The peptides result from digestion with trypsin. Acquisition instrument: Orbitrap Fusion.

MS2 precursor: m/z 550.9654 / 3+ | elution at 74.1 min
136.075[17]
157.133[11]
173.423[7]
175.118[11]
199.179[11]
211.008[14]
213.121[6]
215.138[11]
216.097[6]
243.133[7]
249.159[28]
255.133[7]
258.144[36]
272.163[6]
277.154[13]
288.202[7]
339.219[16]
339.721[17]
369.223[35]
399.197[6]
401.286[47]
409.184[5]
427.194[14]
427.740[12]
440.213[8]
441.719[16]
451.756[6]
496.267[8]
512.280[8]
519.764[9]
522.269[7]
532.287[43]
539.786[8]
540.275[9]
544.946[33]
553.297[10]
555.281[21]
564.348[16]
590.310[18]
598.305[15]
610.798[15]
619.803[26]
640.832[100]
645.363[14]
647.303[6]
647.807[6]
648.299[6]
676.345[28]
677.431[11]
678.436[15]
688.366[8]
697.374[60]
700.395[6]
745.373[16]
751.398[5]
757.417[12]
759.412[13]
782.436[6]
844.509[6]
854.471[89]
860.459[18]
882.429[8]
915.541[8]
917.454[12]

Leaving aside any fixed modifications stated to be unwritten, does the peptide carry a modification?
Modifications to report: none.

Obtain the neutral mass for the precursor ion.
Taking the proton mass 1.00728 off the m/z and then multiplying by 3 gives 1649.874 Da.

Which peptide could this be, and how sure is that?
SGLITTSHPGPEVLSR (confidence 99%)

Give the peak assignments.
175.118 (y1), 700.395 (y6), 757.417 (y7), 854.471 (y8), 427.740 (y8 2+), 496.267 (y9 2+), 539.786 (y10 2+), 590.310 (y11 2+), 640.832 (y12 2+), 697.374 (y13 2+), 782.436 (y15 2+), 258.144 (b3), 688.366 (y13-H2O 2+), 427.194 (int(TTSH))
Another precursor seems to contribute: ELTNIYPPR (2+, m/z 551.80): 243.133 (b2), 369.223 (y3), 532.287 (y4), 759.412 (y6), 860.459 (y7)